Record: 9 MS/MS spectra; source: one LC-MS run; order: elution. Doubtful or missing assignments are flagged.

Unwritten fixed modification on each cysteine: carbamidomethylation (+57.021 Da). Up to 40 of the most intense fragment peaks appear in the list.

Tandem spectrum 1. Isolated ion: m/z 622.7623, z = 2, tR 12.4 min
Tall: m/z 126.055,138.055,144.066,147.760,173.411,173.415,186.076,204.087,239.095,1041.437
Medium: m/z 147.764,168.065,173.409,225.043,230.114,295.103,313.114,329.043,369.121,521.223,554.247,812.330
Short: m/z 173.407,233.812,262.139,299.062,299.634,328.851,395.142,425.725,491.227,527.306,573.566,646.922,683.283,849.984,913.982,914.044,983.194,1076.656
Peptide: T[+203.0794]QEEYEDK
Probability correct: 0.90
PTMs: O-linked sugar of composition HexNAc1 on T1
Calculated monoisotopic mass: 1243.5092 Da
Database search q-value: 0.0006
Identified fragments: HexNAc fragment = 138.055, HexNAc fragment = 144.066, HexNAc-2H2O = 168.065, HexNAc-H2O = 186.076, HexNAc = 204.087, b(2) = 230.114, y(2) = 262.139, Y0^2 = 521.223, y(4) = 554.247, y(5) = 683.283, y(6) = 812.330, Y0 = 1041.437

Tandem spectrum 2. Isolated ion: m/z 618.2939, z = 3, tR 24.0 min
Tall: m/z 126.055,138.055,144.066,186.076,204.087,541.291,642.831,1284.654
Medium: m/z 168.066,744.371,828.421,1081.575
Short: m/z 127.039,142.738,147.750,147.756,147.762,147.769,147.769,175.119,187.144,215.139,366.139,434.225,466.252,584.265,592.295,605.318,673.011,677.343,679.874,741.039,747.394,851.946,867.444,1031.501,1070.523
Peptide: unknown

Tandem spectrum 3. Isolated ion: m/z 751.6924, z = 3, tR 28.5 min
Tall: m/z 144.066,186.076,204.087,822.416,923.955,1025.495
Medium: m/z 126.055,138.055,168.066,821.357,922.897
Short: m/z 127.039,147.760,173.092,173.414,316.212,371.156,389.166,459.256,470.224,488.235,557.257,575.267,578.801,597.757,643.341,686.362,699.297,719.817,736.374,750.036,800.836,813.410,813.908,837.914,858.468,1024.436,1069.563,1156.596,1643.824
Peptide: ATSEVSPNSKPSPNTK plus O-linked sugar of composition HexNAc3 (+609.238 Da), site not determined
Probability correct: 0.90
Identified fragments: HexNAc fragment = 138.055, HexNAc fragment = 144.066, HexNAc-2H2O = 168.066, b(2) = 173.092, HexNAc-H2O = 186.076, HexNAc = 204.087, b(4)-H2O = 371.156, b(4) = 389.166, y(4) = 459.256, b(5)-H2O = 470.224, b(5) = 488.235, b(6)-H2O = 557.257, b(6) = 575.267, y(11)^2 = 578.801, y(6) = 643.341, y(14)^2 = 736.374, Y0^2 = 822.416, y(8) = 858.468, Y1^2 = 923.955, y(10) = 1069.563, y(11) = 1156.596, Y0 = 1643.824

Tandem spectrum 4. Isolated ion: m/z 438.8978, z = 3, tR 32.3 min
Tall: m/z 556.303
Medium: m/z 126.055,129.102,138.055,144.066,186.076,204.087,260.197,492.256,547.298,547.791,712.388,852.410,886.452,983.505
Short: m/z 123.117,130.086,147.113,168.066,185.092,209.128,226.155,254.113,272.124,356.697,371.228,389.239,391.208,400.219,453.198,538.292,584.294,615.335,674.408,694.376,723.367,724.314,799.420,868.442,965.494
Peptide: KPSSPPEELK with O-linked sugar of composition HexNAc1 (+203.079 Da) (unlocalised)
Probability correct: 0.90
Identified fragments: y(1)-H2O = 129.102, y(1)-NH3 = 130.086, HexNAc fragment = 138.055, HexNAc fragment = 144.066, y(1) = 147.113, HexNAc-2H2O = 168.066, internal-PS = 185.092, HexNAc-H2O = 186.076, HexNAc = 204.087, b(2)-NH3 = 209.128, b(2) = 226.155, internal-PSS-H2O = 254.113, y(2) = 260.197, internal-PSS = 272.124, y(6)^2 = 356.697, y(3)-H2O = 371.228, y(3) = 389.239, y(7)-H2O^2 = 391.208, b(4) = 400.219, internal-PPEE = 453.198, y(9)^2 = 492.256, Y0^2 = 556.303, y(5) = 615.335, y(6)-H2O = 694.376, y(6) = 712.388, b(7) = 723.367, y(7) = 799.420, b(8) = 852.410, y(8)-H2O = 868.442, y(8) = 886.452, b(9) = 965.494, y(9) = 983.505

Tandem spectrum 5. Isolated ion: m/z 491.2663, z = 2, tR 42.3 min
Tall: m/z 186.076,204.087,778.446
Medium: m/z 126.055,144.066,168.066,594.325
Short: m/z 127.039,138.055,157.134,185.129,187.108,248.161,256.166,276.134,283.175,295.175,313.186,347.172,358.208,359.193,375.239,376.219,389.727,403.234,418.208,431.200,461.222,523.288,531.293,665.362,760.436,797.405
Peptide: IAAFQT[+203.0794]K
Probability correct: 0.90
PTMs: O-linked sugar of composition HexNAc1 on T6
Calculated monoisotopic mass: 980.5179 Da
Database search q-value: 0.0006
Identified fragments: HexNAc fragment = 138.055, HexNAc fragment = 144.066, a(2) = 157.134, HexNAc-2H2O = 168.066, b(2) = 185.129, HexNAc-H2O = 186.076, HexNAc = 204.087, y(2) = 248.161, b(3) = 256.166, internal-FQ = 276.134, internal-AFQ = 347.172, y(3)-H2O = 358.208, y(3)-NH3 = 359.193, a(4) = 375.239, y(3) = 376.219, Y0^2 = 389.727, b(4) = 403.234, internal-AAFQ = 418.208, y(4) = 523.288, b(5) = 531.293, y(5) = 594.325, y(6) = 665.362, Y0 = 778.446

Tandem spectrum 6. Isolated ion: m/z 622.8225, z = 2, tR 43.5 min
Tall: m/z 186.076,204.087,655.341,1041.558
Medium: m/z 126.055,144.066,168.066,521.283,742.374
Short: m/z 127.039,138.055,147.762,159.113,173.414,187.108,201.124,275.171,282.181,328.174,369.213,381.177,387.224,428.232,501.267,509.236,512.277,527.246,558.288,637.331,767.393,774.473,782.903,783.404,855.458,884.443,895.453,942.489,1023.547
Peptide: VSLSPGPEQK + O-linked sugar of composition HexNAc1 (+203.079 Da) (site open)
Probability correct: 0.90
Identified fragments: HexNAc fragment = 138.055, HexNAc fragment = 144.066, a(2) = 159.113, HexNAc-2H2O = 168.066, HexNAc-H2O = 186.076, b(2) = 187.108, internal-SL = 201.124, HexNAc = 204.087, y(2) = 275.171, b(3)-H2O = 282.181, y(6)^2 = 328.174, b(4)-H2O = 369.213, internal-PGPE = 381.177, b(4) = 387.224, y(8)^2 = 428.232, y(4) = 501.267, internal-PGPEQ = 509.236, Y0^2 = 521.283, y(5) = 558.288, y(6)-H2O = 637.331, y(6) = 655.341, y(7) = 742.374, b(8) = 767.393, y(8) = 855.458, b(9) = 895.453, y(9) = 942.489, Y0 = 1041.558

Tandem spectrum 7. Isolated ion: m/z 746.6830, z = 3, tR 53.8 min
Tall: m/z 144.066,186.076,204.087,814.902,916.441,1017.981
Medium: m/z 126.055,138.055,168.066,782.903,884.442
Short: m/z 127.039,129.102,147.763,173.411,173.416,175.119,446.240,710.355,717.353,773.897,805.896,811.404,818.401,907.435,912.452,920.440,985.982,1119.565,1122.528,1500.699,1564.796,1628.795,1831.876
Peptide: KSFM[+15.9949]SLTTPTQSER + O-linked sugar of composition HexNAc3 (+609.238 Da) (site open)
Probability correct: 0.90
Identified fragments: HexNAc fragment = 138.055, HexNAc fragment = 144.066, HexNAc-2H2O = 168.066, y(1) = 175.119, HexNAc-H2O = 186.076, HexNAc = 204.087, b(4)-CH4SO = 446.240, b(6) = 710.355, y(6) = 717.353, b(7) = 811.404, Y0^2 = 814.902, y(7) = 818.401, b(8) = 912.452, Y1^2 = 916.441, y(10) = 1119.565, y(13) = 1500.699, Y0 = 1628.795, Y1 = 1831.876

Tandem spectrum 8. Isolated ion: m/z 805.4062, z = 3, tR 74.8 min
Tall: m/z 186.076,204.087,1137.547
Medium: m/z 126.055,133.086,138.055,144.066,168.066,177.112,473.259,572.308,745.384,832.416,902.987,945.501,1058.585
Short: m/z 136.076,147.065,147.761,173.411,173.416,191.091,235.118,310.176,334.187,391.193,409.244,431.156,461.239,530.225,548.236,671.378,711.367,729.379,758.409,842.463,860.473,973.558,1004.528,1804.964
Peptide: unidentified

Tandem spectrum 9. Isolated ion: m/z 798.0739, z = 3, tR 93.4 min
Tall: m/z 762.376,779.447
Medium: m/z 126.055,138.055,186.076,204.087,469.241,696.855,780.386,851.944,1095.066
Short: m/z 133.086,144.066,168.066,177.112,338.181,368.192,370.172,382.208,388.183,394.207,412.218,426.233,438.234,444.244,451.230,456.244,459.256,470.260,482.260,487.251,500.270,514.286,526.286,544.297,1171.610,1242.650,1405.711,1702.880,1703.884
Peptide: no confident match

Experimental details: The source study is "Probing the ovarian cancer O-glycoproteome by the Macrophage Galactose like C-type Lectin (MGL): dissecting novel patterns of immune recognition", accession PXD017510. In terms of species, the sample is from Homo sapiens. Recorded for this sample: strain: OVCAR-3; material: secretome (conditioned culture medium); genotype: COSMC knockout (SimpleCell); medium: RPMI 1640 with 10% fetal calf serum; health: ovarian cancer; extract: VVA lectin weak affinity chromatography Tn-glycopeptide enrichment. Proteins were cut into peptides with trypsin. Instrument used: Orbitrap Fusion. Fragmentation used: HCD.